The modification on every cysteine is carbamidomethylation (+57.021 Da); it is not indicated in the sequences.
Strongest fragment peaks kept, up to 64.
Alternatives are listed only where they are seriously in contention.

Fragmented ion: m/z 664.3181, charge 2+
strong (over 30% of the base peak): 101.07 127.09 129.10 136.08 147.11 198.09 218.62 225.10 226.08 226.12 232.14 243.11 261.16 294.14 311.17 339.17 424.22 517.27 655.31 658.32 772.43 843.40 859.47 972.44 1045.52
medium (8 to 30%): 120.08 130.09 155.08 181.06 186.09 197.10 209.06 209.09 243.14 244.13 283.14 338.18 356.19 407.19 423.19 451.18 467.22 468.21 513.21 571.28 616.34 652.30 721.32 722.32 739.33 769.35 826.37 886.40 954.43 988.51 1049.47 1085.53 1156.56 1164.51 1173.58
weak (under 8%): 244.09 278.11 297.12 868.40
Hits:
1. QNLEGQSFYNK [confident, 99%]
Modifications: none | Molecular formula: C58H86N16O20 | Theoretical neutral mass: 1326.6204 Da | Explained intensity: 61% | Cleavages seen: 8 of 10 | Neutral mass: 1326.622 Da
Fragment annotation:
mz,ion
147.11,y_1
261.16,y_2
424.22,y_3
571.28,y_4
658.32,y_5
843.40,y_7
972.44,y_8
1085.53,y_9
243.11,b_2
356.19,b_3
129.10,y_1-H2O
130.09,y_1-NH3
244.13,y_2-NH3
407.19,y_3-NH3
769.35,y_6-NH3
826.37,y_7-NH3
954.43,y_8-H2O
225.10,b_2-H2O
226.08,b_2-NH3
338.18,b_3-H2O
339.17,b_3-NH3
467.22,b_4-H2O
468.21,b_4-NH3
652.30,b_6-H2O
739.33,b_7-H2O
886.40,b_8-H2O
1049.47,b_9-H2O
101.07,a_1
655.31,precursor-H2O++
186.09,internal-GQ
243.14,internal-LE
278.11,internal-YN
120.08,F immonium
136.08,Y immonium
Another precursor seems to contribute: GPQGESGVVGLDGR/2 at m/z 664.33, with b_2 155.08, y_2 232.14, b_3 283.14, y_5 517.27, y_6 616.34, y_8 772.43, y_9 859.47, y_10 988.51, y_11 1045.52, y_12 1173.58

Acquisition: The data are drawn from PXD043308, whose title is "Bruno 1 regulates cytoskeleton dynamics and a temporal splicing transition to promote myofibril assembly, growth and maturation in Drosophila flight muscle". Sample from Drosophila melanogaster. Sample details: material: flight muscle. Protease for the digest: trypsin. Instrument and fragmentation method: Q Exactive HF, HCD.